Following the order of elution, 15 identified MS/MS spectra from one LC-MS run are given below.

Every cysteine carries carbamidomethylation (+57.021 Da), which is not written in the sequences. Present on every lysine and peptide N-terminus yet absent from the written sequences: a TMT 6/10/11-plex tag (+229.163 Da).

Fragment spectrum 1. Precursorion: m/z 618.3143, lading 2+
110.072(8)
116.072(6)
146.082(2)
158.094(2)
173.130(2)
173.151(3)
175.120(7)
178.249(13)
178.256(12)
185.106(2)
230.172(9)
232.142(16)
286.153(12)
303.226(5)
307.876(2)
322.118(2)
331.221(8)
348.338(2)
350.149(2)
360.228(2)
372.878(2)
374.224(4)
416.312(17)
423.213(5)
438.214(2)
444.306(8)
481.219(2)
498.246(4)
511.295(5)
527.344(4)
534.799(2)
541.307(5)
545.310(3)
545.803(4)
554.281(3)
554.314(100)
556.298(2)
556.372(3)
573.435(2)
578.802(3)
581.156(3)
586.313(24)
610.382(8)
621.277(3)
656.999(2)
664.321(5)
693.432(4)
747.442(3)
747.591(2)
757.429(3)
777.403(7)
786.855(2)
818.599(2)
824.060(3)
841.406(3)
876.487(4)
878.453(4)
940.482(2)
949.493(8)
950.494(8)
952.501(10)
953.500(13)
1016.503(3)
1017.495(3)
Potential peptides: {"TIM[Oxidation]M[Oxidation]HEGR": 0.99}
Modified residues: oxidation on M3 and oxidation on M4; Explained intensity: 28%; Organism: Desulfitobacterium hafniense; Measured neutral mass: 1234.614 Da
Peak assignments: p-CH4SO^2 = 586.313, a2 = 416.312, y2 = 232.142, whole tag = 230.172, b1 = 331.221, imm(H) = 110.072, b2 = 444.306, y1 = 175.120, a1 = 303.226, y4 = 498.246, b3-CH4SO = 527.344, y7-CH4SO = 841.406, y4-NH3 = 481.219, y1-NH3 = 158.094, b6-CH4SO = 940.482

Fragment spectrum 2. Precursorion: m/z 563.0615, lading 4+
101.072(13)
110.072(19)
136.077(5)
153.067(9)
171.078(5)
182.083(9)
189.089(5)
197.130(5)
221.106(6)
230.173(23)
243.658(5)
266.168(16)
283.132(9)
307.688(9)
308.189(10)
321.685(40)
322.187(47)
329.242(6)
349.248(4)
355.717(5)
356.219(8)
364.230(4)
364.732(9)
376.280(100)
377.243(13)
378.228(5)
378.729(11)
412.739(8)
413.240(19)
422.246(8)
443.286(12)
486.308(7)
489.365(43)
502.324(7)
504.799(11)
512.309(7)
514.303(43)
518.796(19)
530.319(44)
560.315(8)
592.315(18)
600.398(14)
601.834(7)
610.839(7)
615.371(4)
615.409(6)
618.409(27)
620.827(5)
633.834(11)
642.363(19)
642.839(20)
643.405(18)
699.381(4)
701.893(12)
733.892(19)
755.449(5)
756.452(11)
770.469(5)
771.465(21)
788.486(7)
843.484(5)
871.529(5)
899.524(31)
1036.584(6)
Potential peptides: {"VNSIQQHM[Oxidation]TLSM[Oxidation]ELK": 0.99}
Modified residues: oxidation on M8 and oxidation on M12; Explained intensity: 54%; Organism: Desulfitobacterium hafniense; Measured neutral mass: 2248.217 Da
Peak assignments: y1 = 376.280, b3 = 530.319, y2 = 489.365, b6 = 899.524, y3 = 618.409, whole tag = 230.173, b5 = 771.465, b9^2 = 642.839, imm(H) = 110.072, b7^2 = 518.796, b11-H2O^2 = 733.892, b4 = 643.405, b8^2 = 592.315, y3-H2O = 600.398, imm(Q) = 101.072, b2 = 443.286, b9-H2O^2 = 633.834, b3-H2O = 512.309, y5-CH4SO = 788.486, a3 = 502.324, a4 = 615.409, b1 = 329.242, b7 = 1036.584, a6 = 871.529, b10^2 = 699.381

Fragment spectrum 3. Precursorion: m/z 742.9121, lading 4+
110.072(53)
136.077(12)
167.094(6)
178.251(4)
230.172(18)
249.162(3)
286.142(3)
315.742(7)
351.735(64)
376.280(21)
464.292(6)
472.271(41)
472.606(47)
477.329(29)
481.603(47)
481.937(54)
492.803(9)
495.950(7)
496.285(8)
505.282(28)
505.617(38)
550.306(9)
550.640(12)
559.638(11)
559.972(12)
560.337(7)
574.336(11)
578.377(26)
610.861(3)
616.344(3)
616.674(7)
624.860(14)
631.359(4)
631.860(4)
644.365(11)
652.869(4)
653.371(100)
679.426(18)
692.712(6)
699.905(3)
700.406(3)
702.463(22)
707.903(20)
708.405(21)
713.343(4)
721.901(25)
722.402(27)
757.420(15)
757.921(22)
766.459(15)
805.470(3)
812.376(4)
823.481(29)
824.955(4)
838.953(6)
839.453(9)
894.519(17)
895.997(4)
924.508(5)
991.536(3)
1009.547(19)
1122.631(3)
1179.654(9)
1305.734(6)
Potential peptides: {"KDPQGYTGHAYLGIDAGSTTTK": 0.99}
Modified residues: only the fixed ones; Explained intensity: 77%; Organism: Desulfitobacterium hafniense; Measured neutral mass: 2967.619 Da
Peak assignments: b8^2 = 653.371, b2^2 = 351.735, b9^3 M+1 = 481.937, imm(H) = 110.072, b9^3 = 481.603, b10^3 M+1 = 505.617, y6 = 823.481, y2 = 477.329, b10^3 = 505.282, b9^2 M+1 = 722.402, y3 = 578.377, b9^2 = 721.901, b10^2 M+1 = 757.921, b2 = 702.463, y1 = 376.280, y8 = 1009.547, whole tag = 230.172, y4 = 679.426, y7 = 894.519, y5 = 766.459, b10^2 = 757.420, b7^2 = 624.860, b11^3 M+1 = 559.972, imm(Y) = 136.077, b8-H2O^2 = 644.365, b11^3 = 559.638, b6^2 = 574.336, y10 = 1179.654, b5^2 = 492.803, b11^2 M+1 = 839.453, b13^3 M+1 = 616.674, b8 = 1305.734, b11^2 = 838.953, b4^2 = 464.292, y9 = 1122.631, y6-H2O = 805.470, y8-H2O = 991.536, b13^3 = 616.344, internal-GID = 286.142

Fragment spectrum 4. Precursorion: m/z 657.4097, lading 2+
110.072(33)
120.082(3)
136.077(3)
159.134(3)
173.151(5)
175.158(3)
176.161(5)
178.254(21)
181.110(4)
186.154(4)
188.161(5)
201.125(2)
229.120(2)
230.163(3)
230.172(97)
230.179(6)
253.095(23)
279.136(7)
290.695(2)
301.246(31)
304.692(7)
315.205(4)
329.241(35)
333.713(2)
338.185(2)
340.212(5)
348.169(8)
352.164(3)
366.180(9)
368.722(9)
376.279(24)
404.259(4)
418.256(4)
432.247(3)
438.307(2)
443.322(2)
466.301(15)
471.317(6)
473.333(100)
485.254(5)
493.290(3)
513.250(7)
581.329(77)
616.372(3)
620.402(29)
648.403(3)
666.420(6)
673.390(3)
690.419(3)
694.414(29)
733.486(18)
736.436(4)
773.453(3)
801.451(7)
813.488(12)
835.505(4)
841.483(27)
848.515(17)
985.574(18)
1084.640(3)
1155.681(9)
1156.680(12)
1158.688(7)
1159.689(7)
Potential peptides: {"VHDIFPK": 0.99}
Modified residues: only the fixed ones; Explained intensity: 75%; Organism: Desulfitobacterium hafniense; Measured neutral mass: 1312.805 Da
Peak assignments: y2 = 473.333, whole tag = 230.172, b3 = 581.329, b1 = 329.241, imm(H) = 110.072, a1 = 301.246, b4 = 694.414, y3 = 620.402, b5 = 841.483, y1 = 376.279, internal-HD = 253.095, y6 = 985.574, y4 = 733.486, y5 = 848.515, b2 = 466.301, a5 = 813.488, internal-HDI = 366.180, internal-HDIF = 513.250, a4 = 666.420, y6^2 = 493.290, p-H2O^2 = 648.403, imm(F) = 120.082, a2 = 438.307, internal-DI = 229.120, internal-DI-CO = 201.125

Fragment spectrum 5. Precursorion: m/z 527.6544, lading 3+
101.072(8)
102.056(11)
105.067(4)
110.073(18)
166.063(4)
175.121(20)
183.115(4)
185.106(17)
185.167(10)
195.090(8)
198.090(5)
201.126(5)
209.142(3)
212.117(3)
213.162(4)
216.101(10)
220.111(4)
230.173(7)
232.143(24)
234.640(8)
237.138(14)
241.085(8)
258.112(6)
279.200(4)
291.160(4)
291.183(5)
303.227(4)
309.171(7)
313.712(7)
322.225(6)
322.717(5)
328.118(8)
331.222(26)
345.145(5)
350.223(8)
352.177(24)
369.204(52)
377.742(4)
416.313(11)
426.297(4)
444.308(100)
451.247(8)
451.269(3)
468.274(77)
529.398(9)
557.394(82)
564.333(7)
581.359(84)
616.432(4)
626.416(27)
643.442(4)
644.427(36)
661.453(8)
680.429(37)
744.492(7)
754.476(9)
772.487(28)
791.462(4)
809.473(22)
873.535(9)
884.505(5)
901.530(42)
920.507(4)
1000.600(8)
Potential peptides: {"TLLSQEVIVHGR": 0.99}
Modified residues: only the fixed ones; Explained intensity: 92%; Organism: Desulfitobacterium hafniense; Measured neutral mass: 1579.941 Da
Peak assignments: b2 = 444.308, y5 = 581.359, b3 = 557.394, y4 = 468.274, y3 = 369.204, b6 = 901.530, y6 = 680.429, b4 = 644.427, b5 = 772.487, b4-H2O = 626.416, b1 = 331.222, y2 = 232.143, y3-NH3 = 352.177, y7 = 809.473, y1 = 175.121, imm(H) = 110.073, y3^2 = 185.106, internal-VH = 237.138, imm(E) = 102.056, a2 = 416.313, internal-SQ = 216.101, internal-VI-CO = 185.167, b5-H2O = 754.476, a3 = 529.398, a6 = 873.535, b7 = 1000.600, y4^2 = 234.640, imm(Q) = 101.072, y4-NH3 = 451.247, internal-HG = 195.090, internal-IVH = 350.223, whole tag = 230.173, a5 = 744.492, y5-NH3 = 564.333, internal-QE = 258.112, b6-NH3 = 884.505, y5^2 = 291.183, internal-LS = 201.126, internal-SQE = 345.145, internal-SQ-H2O = 198.090, b2-H2O = 426.297, internal-VI = 213.162, a4 = 616.432, y7-H2O = 791.462, a1 = 303.227, y8-NH3 = 920.507, internal-LS-H2O = 183.115, internal-VH-CO = 209.142

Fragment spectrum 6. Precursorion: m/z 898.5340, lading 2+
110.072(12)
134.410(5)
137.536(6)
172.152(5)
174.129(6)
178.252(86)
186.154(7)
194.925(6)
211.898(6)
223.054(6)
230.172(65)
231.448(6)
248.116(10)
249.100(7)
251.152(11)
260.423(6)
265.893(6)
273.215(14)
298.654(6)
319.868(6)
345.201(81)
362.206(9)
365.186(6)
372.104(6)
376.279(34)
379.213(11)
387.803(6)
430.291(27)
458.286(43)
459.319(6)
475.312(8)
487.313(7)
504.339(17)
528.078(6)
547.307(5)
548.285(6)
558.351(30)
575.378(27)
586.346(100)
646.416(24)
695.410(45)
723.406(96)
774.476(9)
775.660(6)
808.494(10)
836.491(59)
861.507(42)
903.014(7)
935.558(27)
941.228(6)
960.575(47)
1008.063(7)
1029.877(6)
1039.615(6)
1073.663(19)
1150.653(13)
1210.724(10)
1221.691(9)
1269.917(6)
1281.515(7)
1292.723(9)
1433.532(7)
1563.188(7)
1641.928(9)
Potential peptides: {"DIQHIVSQAAQK": 0.99}
Modified residues: only the fixed ones; Explained intensity: 73%; Organism: Desulfitobacterium hafniense; Measured neutral mass: 1795.053 Da
Peak assignments: b3 = 586.346, b4 = 723.406, b1 = 345.201, whole tag = 230.172, b5 = 836.491, y7 = 960.575, a4 = 695.410, b2 = 458.286, y6 = 861.507, y1 = 376.279, a3 = 558.351, a2 = 430.291, b6 = 935.558, y3 = 575.378, y4 = 646.416, y8 = 1073.663, y2 = 504.339, b8 = 1150.653, imm(H) = 110.072, internal-HI = 251.152, internal-IQH = 379.213, y9 = 1210.724, a5 = 808.494, b10 = 1292.723, y5 = 774.476, b9 = 1221.691, y2-NH3 = 487.313

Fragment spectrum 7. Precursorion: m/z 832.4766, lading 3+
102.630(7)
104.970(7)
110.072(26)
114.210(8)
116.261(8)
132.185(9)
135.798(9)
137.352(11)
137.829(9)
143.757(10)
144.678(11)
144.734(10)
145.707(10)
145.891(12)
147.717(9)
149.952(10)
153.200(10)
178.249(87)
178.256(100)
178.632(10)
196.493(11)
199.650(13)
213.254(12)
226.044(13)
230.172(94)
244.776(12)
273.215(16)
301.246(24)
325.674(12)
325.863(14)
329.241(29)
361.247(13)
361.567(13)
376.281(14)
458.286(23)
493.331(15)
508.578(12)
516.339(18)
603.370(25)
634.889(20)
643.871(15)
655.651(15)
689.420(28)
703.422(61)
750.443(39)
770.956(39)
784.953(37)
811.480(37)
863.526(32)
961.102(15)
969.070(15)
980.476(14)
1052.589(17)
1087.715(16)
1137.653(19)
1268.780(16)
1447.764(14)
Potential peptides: {"VEGLKPGEHYIFSGM[Oxidation]K": 0.90}
Modified residues: oxidation on M15; Explained intensity: 40%; Organism: Desulfitobacterium hafniense; Measured neutral mass: 2494.408 Da
Peak assignments: whole tag = 230.172, b9^2 = 703.422, y5-CH4SO = 750.443, b10^2 = 784.953, y6-CH4SO = 863.526, b1 = 329.241, imm(H) = 110.072, y4-CH4SO = 603.370, a1 = 301.246, b2 = 458.286, b8^2 = 634.889, y3-CH4SO = 516.339, b8 = 1268.780, b5^2 = 493.331, y1 = 376.281, y4-NH3^2 = 325.674

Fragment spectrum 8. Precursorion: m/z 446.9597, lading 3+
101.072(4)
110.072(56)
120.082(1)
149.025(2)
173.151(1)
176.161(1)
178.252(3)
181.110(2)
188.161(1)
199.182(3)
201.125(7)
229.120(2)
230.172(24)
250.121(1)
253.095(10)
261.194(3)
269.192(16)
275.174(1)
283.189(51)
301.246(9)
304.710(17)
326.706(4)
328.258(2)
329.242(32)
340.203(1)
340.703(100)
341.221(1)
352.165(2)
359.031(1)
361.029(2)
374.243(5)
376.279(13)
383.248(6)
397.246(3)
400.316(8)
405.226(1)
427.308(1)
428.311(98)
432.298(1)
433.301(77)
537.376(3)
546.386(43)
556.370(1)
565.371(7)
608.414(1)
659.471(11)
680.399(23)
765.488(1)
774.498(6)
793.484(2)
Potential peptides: {"VVHDLLGK": 0.99}
Modified residues: only the fixed ones; Explained intensity: 87%; Organism: Desulfitobacterium hafniense; Measured neutral mass: 1337.857 Da
Peak assignments: b4^2 = 340.703, b2 = 428.311, y2 = 433.301, imm(H) = 110.072, b3^2 = 283.189, y3 = 546.386, b1 = 329.242, whole tag = 230.172, b4 = 680.399, y1 = 376.279, y4 = 659.471, internal-HD = 253.095, a1 = 301.246, a2 = 400.316, internal-DL-CO = 201.125, b3 = 565.371, y5 = 774.498, a3 = 537.376, b5^2 = 397.246, internal-VHD = 352.165, b5 = 793.484, internal-DL = 229.120, a5 = 765.488

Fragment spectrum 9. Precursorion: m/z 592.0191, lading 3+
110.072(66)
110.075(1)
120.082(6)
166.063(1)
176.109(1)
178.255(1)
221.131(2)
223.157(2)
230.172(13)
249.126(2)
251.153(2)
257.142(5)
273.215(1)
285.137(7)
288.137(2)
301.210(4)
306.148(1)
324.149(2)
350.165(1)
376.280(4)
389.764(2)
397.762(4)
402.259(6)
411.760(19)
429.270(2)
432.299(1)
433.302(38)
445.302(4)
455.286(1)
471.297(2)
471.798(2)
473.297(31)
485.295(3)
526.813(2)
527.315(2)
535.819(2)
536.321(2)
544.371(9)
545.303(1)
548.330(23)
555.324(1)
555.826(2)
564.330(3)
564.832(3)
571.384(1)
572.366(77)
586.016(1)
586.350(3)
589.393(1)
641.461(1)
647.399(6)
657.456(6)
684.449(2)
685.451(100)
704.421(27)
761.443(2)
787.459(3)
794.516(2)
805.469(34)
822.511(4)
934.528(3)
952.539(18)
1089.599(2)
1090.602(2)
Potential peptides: {"ATAVLHFTGVDGK": 0.99}
Modified residues: only the fixed ones; Explained intensity: 95%; Organism: Desulfitobacterium hafniense; Measured neutral mass: 1773.035 Da
Peak assignments: b5 = 685.451, b4 = 572.366, imm(H) = 110.072, y2 = 433.302, y6 = 805.469, b3 = 473.297, y5 = 704.421, y3 = 548.330, b6^2 = 411.760, y7 = 952.539, whole tag = 230.172, a4 = 544.371, internal-HF = 285.137, b2 = 402.259, y4 = 647.399, imm(F) = 120.082, a5 = 657.456, internal-HF-CO = 257.142, b6 = 822.511, y1 = 376.280, b1 = 301.210, a3 = 445.302, b9^2 M+1 = 564.832, y7-H2O = 934.528, y6-H2O = 787.459, b7^2 = 485.295, b9^2 = 564.330, a6 = 794.516, internal-LH = 251.153, internal-FTG-H2O = 288.137, internal-FT-CO = 221.131, internal-FT = 249.126, b8-H2O^2 M+1 = 527.315, b8^2 M+1 = 536.321, b8^2 = 535.819, y8 M+1 = 1090.602, internal-LH-CO = 223.157, b8-H2O^2 = 526.813, y8 = 1089.599, b3-H2O = 455.286, a1 = 273.215, internal-FTG = 306.148, b9-H2O^2 = 555.324, y8^2 = 545.303, p-H2O^3 = 586.016

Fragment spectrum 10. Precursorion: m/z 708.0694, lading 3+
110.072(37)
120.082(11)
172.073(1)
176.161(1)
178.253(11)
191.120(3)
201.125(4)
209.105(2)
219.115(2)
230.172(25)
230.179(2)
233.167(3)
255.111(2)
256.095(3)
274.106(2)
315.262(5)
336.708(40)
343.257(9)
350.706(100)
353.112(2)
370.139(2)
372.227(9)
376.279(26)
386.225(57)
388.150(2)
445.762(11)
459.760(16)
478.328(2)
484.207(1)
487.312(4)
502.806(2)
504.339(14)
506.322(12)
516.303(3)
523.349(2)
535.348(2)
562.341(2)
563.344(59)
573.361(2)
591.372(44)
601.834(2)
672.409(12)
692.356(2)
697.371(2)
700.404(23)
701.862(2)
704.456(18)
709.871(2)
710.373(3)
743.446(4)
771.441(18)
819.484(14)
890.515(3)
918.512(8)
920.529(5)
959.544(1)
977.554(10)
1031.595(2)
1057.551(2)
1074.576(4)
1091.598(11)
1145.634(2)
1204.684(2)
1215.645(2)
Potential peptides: {"LYGHAFLNGTDISQK": 0.99}
Modified residues: only the fixed ones; Explained intensity: 85%; Organism: Desulfitobacterium hafniense; Measured neutral mass: 2121.186 Da
Peak assignments: b4^2 = 350.706, b3 = 563.344, b5^2 = 386.225, y3 = 591.372, imm(H) = 110.072, y1 = 376.279, whole tag = 230.172, b4 = 700.404, b5 = 771.441, y4 = 704.456, b6^2 = 459.760, y2 = 504.339, y5 = 819.484, b2 = 506.322, a4 = 672.409, imm(F) = 120.082, y8 = 1091.598, y7 = 977.554, b1 = 343.257, b6 = 918.512, y6 = 920.529, a1 = 315.262, y2-NH3 = 487.312, a5 = 743.446, internal-IS = 201.125, y8-NH3 = 1074.576, internal-AF-CO = 191.120, a6 = 890.515, b7^2 = 516.303, b11^2 M+1 = 710.373, internal-GTD-H2O = 256.095, internal-AF = 219.115, y9 = 1204.684, b7 = 1031.595, internal-HA = 209.105, b11^2 = 709.871, a2 = 478.328, b9^2 = 601.834, internal-GTD = 274.106, b8 = 1145.634, internal-NGTD = 388.150, y3-H2O = 573.361, a3 = 535.348, internal-NG = 172.073, y7-H2O = 959.544

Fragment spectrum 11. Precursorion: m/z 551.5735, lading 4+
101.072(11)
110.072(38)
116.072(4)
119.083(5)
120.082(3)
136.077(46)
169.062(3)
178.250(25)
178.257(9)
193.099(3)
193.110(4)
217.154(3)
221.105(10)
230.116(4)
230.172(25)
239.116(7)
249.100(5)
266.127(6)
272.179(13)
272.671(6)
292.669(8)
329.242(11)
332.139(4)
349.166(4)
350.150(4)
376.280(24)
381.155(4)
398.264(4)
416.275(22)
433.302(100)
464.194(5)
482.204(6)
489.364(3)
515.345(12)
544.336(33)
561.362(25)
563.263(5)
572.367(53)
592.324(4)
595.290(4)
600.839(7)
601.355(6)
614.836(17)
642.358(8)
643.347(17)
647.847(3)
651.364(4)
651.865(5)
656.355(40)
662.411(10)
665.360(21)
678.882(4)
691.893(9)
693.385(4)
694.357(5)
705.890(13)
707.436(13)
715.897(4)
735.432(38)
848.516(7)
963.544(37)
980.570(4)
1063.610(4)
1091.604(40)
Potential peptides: {"VSVGYLDQHTVLTQGK": 0.99}
Modified residues: only the fixed ones; Explained intensity: 78%; Organism: Desulfitobacterium hafniense; Measured neutral mass: 2202.265 Da
Peak assignments: y2 = 433.302, b4 = 572.367, imm(Y) = 136.077, b10-H2O^2 = 656.355, b8 = 1091.604, imm(H) = 110.072, b5 = 735.432, b7 = 963.544, y3-NH3 = 544.336, whole tag = 230.172, y3 = 561.362, y1 = 376.280, b2 = 416.275, b10^2 = 665.360, b9^2 = 614.836, a5 = 707.436, b11-H2O^2 = 705.890, b3 = 515.345, b1 = 329.242, imm(Q) = 101.072, y4 = 662.411, internal-HT-H2O = 221.105, internal-HT = 239.116, b6 = 848.516, y3-NH3^2 = 272.671, internal-QH = 266.127, internal-DQHT = 482.204, a8 = 1063.610, internal-TQ = 230.116, internal-DQH = 381.155, b2-H2O = 398.264, y2^2 = 217.154

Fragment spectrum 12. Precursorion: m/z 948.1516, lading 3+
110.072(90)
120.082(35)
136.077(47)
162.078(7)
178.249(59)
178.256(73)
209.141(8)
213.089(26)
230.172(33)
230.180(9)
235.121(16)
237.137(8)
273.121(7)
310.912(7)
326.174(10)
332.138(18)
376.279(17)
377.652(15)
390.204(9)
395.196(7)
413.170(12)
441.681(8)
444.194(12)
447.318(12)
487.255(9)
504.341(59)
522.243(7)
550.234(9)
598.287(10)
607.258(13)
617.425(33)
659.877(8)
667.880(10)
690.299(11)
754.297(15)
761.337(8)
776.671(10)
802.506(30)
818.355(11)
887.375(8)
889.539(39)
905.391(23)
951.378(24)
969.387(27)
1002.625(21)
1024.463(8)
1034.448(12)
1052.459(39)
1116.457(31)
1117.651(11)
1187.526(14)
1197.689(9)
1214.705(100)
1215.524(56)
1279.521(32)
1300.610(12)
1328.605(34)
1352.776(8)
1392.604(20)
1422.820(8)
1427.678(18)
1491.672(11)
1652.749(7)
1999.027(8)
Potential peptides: {"CCGM[Oxidation]AGSFYLVHPDLSGQIGAK": 0.99}
Modified residues: oxidation on M4; Explained intensity: 74%; Organism: Desulfitobacterium hafniense; Measured neutral mass: 2841.433 Da
Peak assignments: y10 = 1214.705, imm(H) = 110.072, y3 = 504.341, b9-CH4SO = 1215.524, imm(Y) = 136.077, y7 = 889.539, b8-CH4SO = 1052.459, imm(F) = 120.082, b10-CH4SO = 1328.605, y4 = 617.425, whole tag = 230.172, b9 = 1279.521, b8 = 1116.457, y6 = 802.506, b7 = 969.387, internal-PD = 213.089, b7-H2O = 951.378, b7-CH4SO = 905.391, y8 = 1002.625, b10 = 1392.604, b11-CH4SO = 1427.678, y1 = 376.279, internal-HP = 235.121, b4 = 754.297, b3 = 607.258, y2 = 447.318, y9 = 1117.651, b11 = 1491.672, b6-CH4SO = 818.355, b4-CH4SO = 690.299, internal-PDL = 326.174, internal-PDLSGQ = 598.287, b1 = 390.204, y10-NH3 = 1197.689, b2 = 550.234, b5-CH4SO = 761.337, internal-VH = 237.137, internal-VH-CO = 209.141, internal-SGQ = 273.121, a2 = 522.243

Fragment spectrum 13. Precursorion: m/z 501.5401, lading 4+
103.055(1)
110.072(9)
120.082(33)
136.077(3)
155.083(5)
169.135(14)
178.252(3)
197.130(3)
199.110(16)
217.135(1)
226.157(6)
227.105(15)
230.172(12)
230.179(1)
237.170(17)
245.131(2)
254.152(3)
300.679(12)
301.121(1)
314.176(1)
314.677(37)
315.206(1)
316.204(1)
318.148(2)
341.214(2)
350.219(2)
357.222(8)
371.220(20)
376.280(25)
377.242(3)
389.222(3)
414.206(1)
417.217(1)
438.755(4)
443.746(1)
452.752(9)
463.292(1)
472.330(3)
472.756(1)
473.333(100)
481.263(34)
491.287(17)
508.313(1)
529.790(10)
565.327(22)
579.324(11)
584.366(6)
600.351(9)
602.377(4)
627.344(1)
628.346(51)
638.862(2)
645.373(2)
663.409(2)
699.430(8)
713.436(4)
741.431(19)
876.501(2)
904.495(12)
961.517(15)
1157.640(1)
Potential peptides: {"FNHLYGPVFPEPK": 0.99}
Modified residues: only the fixed ones; Explained intensity: 87%; Organism: Desulfitobacterium hafniense; Measured neutral mass: 2002.131 Da
Peak assignments: y2 = 473.333, b3 = 628.346, b3^2 = 314.677, b6^2 = 481.263, imm(F) = 120.082, y1 = 376.280, b4^2 = 371.220, b4 = 741.431, y2^2 = 237.170, b2 = 491.287, internal-PE-CO = 199.110, b6 = 961.517, internal-PE = 227.105, internal-PV-CO = 169.135, whole tag = 230.172, b5 = 904.495, b8^2 = 579.324, b7^2 = 529.790, b5^2 = 452.752, imm(H) = 110.072, a3 = 600.351, y4 = 699.430, y3-H2O = 584.366, internal-GP = 155.083, a4 = 713.436, y3 = 602.377, imm(Y) = 136.077, internal-GPV = 254.152, b1 = 377.242, internal-PV = 197.130, internal-YGP = 318.148, y4-H2O^2 = 341.214, a5 = 876.501, internal-FP = 245.131, y4^2 = 350.219, b8 = 1157.640, internal-YGPV = 417.217, a2 = 463.292, internal-FP-CO = 217.135, b5-H2O^2 = 443.746

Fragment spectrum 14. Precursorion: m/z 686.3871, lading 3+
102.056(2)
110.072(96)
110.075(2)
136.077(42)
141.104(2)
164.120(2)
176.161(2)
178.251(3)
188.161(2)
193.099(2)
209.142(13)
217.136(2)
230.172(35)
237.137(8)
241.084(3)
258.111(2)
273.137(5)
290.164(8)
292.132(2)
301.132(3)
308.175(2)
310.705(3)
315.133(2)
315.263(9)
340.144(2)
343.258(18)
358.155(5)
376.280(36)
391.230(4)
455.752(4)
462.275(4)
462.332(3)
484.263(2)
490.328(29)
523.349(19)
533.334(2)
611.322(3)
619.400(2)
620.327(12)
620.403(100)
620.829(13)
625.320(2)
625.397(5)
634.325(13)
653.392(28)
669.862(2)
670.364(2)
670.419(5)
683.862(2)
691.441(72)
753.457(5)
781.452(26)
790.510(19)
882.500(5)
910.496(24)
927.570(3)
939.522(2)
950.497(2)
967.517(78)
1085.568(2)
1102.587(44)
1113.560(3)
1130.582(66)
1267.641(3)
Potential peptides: {"IFYQEGYHVAPFK": 0.99}
Modified residues: only the fixed ones; Explained intensity: 91%; Organism: Desulfitobacterium hafniense; Measured neutral mass: 2056.139 Da
Peak assignments: y3 = 620.403, imm(H) = 110.072, b6 = 967.517, y4 = 691.441, b7 = 1130.582, a7 = 1102.587, imm(Y) = 136.077, y1 = 376.280, whole tag = 230.172, b2 = 490.328, b3 = 653.392, b4 = 781.452, b5 = 910.496, y5 = 790.510, y2 = 523.349, b1 = 343.258, b8^2 = 634.325, internal-HV-CO = 209.142, a1 = 315.263, internal-HV = 237.137, a5 = 882.500, a4 = 753.457, internal-GYH = 358.155, internal-YH-CO = 273.137, a3 = 625.397, y3^2 = 310.705, y6 = 927.570, internal-YH = 301.132, b7-NH3 = 1113.560, a2 = 462.332, b8 = 1267.641, b6-NH3 = 950.497, b9^2 = 683.862, a6 = 939.522, internal-HVA = 308.175, internal-QE = 258.111, imm(E) = 102.056, b8-H2O^2 = 625.320, internal-YQ = 292.132, internal-QEG = 315.133

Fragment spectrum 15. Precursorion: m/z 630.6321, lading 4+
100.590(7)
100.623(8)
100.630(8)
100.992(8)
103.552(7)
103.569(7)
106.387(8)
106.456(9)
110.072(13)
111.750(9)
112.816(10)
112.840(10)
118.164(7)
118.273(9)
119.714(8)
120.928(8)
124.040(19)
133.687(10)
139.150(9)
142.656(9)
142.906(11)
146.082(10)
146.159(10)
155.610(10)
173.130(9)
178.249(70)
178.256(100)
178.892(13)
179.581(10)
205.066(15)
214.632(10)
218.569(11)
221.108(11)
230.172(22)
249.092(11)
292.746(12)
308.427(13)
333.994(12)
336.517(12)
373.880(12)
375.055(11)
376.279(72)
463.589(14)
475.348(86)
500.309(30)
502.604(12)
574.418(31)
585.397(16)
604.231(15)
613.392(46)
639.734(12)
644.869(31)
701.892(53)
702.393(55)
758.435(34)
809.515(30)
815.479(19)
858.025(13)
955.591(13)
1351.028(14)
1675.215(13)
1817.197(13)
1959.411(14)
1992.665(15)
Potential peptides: {"VNGLPVVNEHNLLIGM[Oxidation]VVK": 0.99}
Modified residues: oxidation on M16; Explained intensity: 42%; Organism: Desulfitobacterium hafniense; Measured neutral mass: 2518.499 Da
Peak assignments: y2 = 475.348, y1 = 376.279, b11^2 M+1 = 702.393, b11^2 = 701.892, b4 = 613.392, b12^2 = 758.435, b10^2 = 644.869, y3 = 574.418, b6 = 809.515, b3 = 500.309, whole tag = 230.172, a4 = 585.397, imm(H) = 110.072

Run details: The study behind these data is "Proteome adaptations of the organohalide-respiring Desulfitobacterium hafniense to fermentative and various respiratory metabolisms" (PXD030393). Species sampled: Desulfitobacterium hafniense DCB-2. Sample conditions: strain: DCB-2; material: cells; extract: OFF-Gel peptide fraction; fraction: 09. For digestion, trypsin was used. MS2 spectra: HCD, acquired on Orbitrap Fusion Lumos.